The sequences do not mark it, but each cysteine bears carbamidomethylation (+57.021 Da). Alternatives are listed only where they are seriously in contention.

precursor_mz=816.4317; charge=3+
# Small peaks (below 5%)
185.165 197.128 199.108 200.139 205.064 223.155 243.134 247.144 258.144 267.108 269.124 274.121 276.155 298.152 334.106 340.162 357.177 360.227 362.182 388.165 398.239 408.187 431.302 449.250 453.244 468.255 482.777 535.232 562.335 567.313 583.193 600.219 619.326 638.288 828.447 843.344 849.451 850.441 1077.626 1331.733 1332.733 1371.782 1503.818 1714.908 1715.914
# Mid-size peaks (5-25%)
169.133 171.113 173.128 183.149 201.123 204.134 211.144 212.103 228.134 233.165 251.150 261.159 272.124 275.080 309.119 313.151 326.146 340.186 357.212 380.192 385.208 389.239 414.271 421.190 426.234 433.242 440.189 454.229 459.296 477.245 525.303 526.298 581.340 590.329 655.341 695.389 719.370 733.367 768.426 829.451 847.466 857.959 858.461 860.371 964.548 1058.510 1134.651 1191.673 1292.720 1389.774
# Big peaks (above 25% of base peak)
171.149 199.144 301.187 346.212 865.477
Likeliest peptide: VVFLCNPNNPTGGLVPLEHIEK 0.99
Modified residues: only the fixed ones
Explained intensity: 76%
Protein: Histidinol-phosphate aminotransferase (hisC, A3DJF2)
Protein positions: 154-175
Precursor neutral mass: 2446.273 Da
Order not shown by the fragments: P7-N8, E21-K22
Matched peaks:
y2 276.16
y3 389.24
y4 526.30
y5 655.34
y6 768.43
y7 865.48
y7^2 433.24
y8 964.55
y8^2 482.78
y9 1077.63
y10 1134.65
y11 1191.67
y12 1292.72
y13 1389.77
y13^2 695.39
y14 1503.82
y16 1714.91
y16^2 857.96
b2 199.14
b3 346.21
b4 459.30
b5 619.33
b6 733.37
b9 1058.51
y2-H2O 258.14
y7-H2O 847.47
y16-NH3^2 849.45
a2 171.15
a4 431.30
int. VP-CO 169.13
int. GL 171.11
int. PL-CO 183.15
int. VP 197.13
int. PT 199.11
int. PL 211.14
int. NP 212.10
int. HI-CO 223.16
int. GGL 228.13
int. FL-CO 233.17
int. LE 243.13
int. VF 247.14
int. HI 251.15
int. FL 261.16
int. EH 267.11
int. LC 274.12
int. CN 275.08
int. NPT 313.15
int. NPN 326.15
int. PLE 340.19
int. VFL 360.23
int. LEH-H2O 362.18
int. LEH 380.19
int. LCN 388.17
int. FLC 421.19
int. PTGGL 426.23
int. NPNN 440.19
int. PLEH 477.25
int. PTGGLV 525.30
int. FLCN 535.23
int. PLEHI 590.33
int. PLEHIE 719.37
y16^2 iso1 858.46
y16 iso1 1715.91

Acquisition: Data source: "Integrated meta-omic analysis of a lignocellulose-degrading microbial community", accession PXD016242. Sample conditions: organism: SEM1b microbial consortium (Ruminiclostridium thermocellum, Coprothermobacter proteolyticus, Methanothermobacter thermautotrophicus and others); material: cells from culture; medium: spruce cellulose medium; time: 13 h. Digestion: trypsin. Instrument and fragmentation method: Q Exactive, HCD.